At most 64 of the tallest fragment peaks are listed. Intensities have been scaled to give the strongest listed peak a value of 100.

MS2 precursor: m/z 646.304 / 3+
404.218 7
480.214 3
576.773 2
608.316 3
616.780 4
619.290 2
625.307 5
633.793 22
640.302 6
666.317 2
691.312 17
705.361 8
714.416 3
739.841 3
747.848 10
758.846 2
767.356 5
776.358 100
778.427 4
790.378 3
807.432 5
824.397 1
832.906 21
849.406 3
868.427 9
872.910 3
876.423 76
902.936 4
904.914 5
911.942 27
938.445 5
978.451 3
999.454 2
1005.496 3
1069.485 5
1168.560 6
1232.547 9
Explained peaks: 480.214: y(4)+ | 608.316: y(5)+ | 616.780: y(10)++ | 640.302: parent-H2O+++ | 666.317: y(11)++ | 705.361: b(6)+ | 714.416: y(7)-CH4SO+ | 739.841: y(12)++ | 778.427: y(7)+ | 790.378: y(13)++ | 868.427: b(7)+ | 872.910: y(15)-CH4SO++ | 904.914: y(15)++ | 938.445: y(8)+ | 999.454: b(8)+ | 1005.496: y(9)-CH4SO+ | 1069.485: y(9)+ | 1168.560: y(10)-CH4SO+ | 1232.547: y(10)+
Proposed peptide: KDNTFVYMC(+57.02)GLKGM(+15.99)EK, probability 0.99
Mods: carbamidomethylation on C9 and oxidation on M14; Calculated mass: 1935.8893 Da; Cleavages seen: 10 of 15; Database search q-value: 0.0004; Precursor neutral mass: 1935.890 Da; Stretches of unproven order: D2-N3, G10-L11, G13-K16

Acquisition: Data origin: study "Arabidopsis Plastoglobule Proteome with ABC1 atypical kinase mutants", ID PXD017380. The biological source of the sample is Arabidopsis thaliana. The sample: strain: Col-0; time: 2.5 weeks growth; medium: soil, 16 hour photoperiod. Protein digestion was performed with trypsin. Instrument: Q Exactive.